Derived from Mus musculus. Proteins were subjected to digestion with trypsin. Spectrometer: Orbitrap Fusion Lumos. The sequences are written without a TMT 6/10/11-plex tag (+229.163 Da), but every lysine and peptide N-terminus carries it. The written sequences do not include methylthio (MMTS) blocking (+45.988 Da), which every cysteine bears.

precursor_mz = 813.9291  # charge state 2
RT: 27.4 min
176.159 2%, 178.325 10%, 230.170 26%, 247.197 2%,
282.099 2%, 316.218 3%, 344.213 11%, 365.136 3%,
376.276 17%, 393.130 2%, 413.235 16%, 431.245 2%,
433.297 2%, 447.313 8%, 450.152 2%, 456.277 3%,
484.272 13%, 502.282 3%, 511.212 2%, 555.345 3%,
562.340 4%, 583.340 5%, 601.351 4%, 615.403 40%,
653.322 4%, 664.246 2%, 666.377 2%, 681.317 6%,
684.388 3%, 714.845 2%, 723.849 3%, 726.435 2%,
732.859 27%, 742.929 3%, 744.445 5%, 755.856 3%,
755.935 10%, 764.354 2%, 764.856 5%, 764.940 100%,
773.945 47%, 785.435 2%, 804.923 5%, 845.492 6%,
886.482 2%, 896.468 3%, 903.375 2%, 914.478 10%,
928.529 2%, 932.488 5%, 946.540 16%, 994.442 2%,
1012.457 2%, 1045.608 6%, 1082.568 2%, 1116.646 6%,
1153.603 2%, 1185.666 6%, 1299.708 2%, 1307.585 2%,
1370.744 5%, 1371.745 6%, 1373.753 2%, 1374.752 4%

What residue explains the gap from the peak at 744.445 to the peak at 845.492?
The peaks are 101.047 apart, matching threonine (T) with residue mass 101.048.

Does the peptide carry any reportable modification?
Yes - phosphorylation on S2.

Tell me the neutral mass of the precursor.
Take the m/z, subtract 1.00728, multiply what remains by 2, and you get 1625.844 Da.

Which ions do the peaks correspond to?
376.276 y1 +K
447.313 y2 +A
615.403 y4 +PA
744.445 y5 +E
845.492 y6 +T
946.540 y7 +T
1045.608 y8 +V
1116.646 y9 +A
344.213 b1 +N
511.212 b2 +S(ph)
681.317 b4 +AV
1012.457 b7 +TTE
726.435 y5-18
928.529 y7-18
1185.666 y10-98
413.235 b2-98
484.272 b3-98
583.340 b4-98
684.388 b5-98
764.354 b5-18
785.435 b6-98
914.478 b7-98
994.442 b7-18
1082.568 b9-98
1153.603 b10-98
316.218 a1
653.322 a4
764.940 precursor-98^2+
804.923 precursor-18^2+
230.170 cleaved tag

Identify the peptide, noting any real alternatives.
#1 NS(ph)AVTTEPAAK	very strong